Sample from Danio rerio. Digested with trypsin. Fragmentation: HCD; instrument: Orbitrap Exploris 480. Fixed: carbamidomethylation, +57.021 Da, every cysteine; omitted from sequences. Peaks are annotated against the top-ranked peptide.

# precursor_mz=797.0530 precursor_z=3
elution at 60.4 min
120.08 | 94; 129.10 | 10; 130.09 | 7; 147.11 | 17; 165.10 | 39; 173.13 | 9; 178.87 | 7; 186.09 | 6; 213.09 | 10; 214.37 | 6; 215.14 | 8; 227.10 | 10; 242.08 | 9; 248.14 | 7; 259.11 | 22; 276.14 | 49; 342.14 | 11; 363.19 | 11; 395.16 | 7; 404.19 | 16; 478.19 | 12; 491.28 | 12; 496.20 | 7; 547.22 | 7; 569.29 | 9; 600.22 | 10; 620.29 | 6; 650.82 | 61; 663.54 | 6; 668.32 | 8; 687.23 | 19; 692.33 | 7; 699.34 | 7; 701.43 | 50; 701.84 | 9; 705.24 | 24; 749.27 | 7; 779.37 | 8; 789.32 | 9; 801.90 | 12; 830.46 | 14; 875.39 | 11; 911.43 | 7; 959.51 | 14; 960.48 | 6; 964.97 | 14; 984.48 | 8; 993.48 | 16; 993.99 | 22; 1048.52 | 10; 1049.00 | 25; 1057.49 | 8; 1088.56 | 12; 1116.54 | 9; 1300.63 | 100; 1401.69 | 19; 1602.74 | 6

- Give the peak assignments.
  [(120.08, "imm(F)"), (129.10, "y1-H2O"), (130.09, "y1-NH3"), (147.11, "y1"), (186.09, "internal-QG"), (213.09, "internal-PD"), (215.14, "internal-LT"), (227.10, "internal-PE"), (248.14, "a2"), (259.11, "b2-NH3"), (276.14, "b2"), (363.19, "y3"), (404.19, "b3"), (491.28, "y4"), (600.22, "internal-PDEEE"), (650.82, "y11(2+)"), (692.33, "y12-H2O(2+)"), (701.43, "y6"), (830.46, "y7"), (875.39, "b8"), (959.51, "y8"), (964.97, "y17(2+)"), (984.48, "y18-H2O(2+)"), (993.48, "y18(2+)"), (993.99, "y18(2+) M+1"), (1048.52, "y19-H2O(2+)"), (1049.00, "y19-NH3(2+)"), (1088.56, "y9"), (1300.63, "y11"), (1401.69, "y12")]

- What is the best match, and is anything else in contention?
  FQQGPETSLTPDEEEPIKTDK
Assignment confidence: near certain